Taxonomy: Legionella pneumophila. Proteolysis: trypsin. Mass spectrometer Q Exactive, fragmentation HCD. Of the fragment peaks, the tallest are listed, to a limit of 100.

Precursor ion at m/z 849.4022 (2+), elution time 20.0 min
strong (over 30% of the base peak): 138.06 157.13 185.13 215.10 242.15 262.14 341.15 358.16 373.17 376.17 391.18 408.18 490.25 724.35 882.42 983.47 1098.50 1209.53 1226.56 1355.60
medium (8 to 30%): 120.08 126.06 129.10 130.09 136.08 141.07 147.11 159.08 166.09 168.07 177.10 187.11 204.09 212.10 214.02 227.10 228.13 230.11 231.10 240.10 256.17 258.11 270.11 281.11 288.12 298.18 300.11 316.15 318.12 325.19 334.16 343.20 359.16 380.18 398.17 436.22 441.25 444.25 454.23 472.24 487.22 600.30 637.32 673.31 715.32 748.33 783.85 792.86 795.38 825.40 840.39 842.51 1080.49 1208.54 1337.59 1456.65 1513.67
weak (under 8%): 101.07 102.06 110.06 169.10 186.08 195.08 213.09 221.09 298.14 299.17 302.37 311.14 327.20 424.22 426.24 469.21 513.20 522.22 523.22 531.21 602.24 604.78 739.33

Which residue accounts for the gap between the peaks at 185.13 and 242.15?
The observed gap, 57.02, agrees with the residue mass of glycine (G), 57.02.

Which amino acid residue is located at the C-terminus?
Lysine, symbol K.

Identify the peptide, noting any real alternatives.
{"IAGTEQDTGTSFVEDK": 0.99}

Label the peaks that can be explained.
101.07 → immonium Q
102.06 → immonium E
120.08 → immonium F
129.10 → y1-H2O+
130.09 → y1-NH3+
141.07 → int. GT-H2O
147.11 → y1+
157.13 → a2+
159.08 → int. GT
185.13 → b2+
212.10 → int. AGT-H2O
213.09 → int. TE-H2O
230.11 → int. AGT
231.10 → int. TE
240.10 → int. EQ-H2O
242.15 → b3+
258.11 → int. EQ
262.14 → y2+
270.11 → int. GTE-H2O
288.12 → int. GTE
325.19 → b4-H2O+
341.15 → int. TEQ-H2O
343.20 → b4+
359.16 → int. TEQ
373.17 → y3-H2O+
391.18 → y3+
444.25 → a5+
454.23 → b5-H2O+
472.24 → b5+
490.25 → y4+
600.30 → b6+
604.78 → y11-H2O++
637.32 → y5+
724.35 → y6+
748.33 → y14-H2O++
783.85 → y15-H2O++
792.86 → y15++
825.40 → y7+
840.39 → p-H2O++
882.42 → y8+
983.47 → y9+
1080.49 → y10-H2O+
1098.50 → y10+
1208.54 → b12+
1209.53 → y11-NH3+
1226.56 → y11+
1337.59 → y12-H2O+
1355.60 → y12+
1456.65 → y13+
1513.67 → y14+

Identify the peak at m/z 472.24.
m/z 472.24, ion b5+, the first 5 residues (IAGTE), charge 1+.